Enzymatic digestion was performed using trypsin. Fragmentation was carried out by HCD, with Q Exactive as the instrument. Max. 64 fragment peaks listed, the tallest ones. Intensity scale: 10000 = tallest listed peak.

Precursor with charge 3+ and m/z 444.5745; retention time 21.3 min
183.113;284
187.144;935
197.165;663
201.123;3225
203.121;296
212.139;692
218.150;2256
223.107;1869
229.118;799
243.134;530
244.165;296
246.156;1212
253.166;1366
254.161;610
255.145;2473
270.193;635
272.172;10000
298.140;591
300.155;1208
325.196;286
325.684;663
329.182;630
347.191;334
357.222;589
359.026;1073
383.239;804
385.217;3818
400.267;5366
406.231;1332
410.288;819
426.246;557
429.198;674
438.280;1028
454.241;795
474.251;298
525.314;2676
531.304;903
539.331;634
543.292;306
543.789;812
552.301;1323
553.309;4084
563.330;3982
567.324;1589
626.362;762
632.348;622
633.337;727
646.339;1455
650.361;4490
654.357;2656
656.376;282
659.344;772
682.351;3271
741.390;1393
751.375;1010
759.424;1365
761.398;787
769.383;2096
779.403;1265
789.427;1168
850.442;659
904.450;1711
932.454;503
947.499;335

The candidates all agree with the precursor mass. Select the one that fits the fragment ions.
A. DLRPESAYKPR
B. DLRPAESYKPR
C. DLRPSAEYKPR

Choose B, DLRPAESYKPR. For the b and y ions, the match counts are 11 for A, 16 for B and 11 for C.

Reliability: 99%
Fragment ions: 272.172 (y2); 400.267 (y3); 563.330 (y4); 650.361 (y5); 325.684 (y5^2); 779.403 (y6); 850.442 (y7); 947.499 (y8); 474.251 (y8^2); 552.301 (y9^2); 406.231 (y10^3); 229.118 (b2); 385.217 (b3); 553.309 (b5); 682.351 (b6); 769.383 (b7); 932.454 (b8); 254.161 (y2-18); 255.145 (y2-17); 383.239 (y3-17); 632.348 (y5-18); 633.337 (y5-17); 761.398 (y6-18); 543.292 (y9-18^2); 543.789 (y9-17^2); 751.375 (b7-18); 201.123 (a2); 357.222 (a3); 525.314 (a5); 654.357 (a6); 741.390 (a7); 904.450 (a8); 270.193 (int(LR)); 298.140 (int(PAE)); 325.196 (int(RPA)); 438.280 (int(LRPA)); 454.241 (int(RPAE))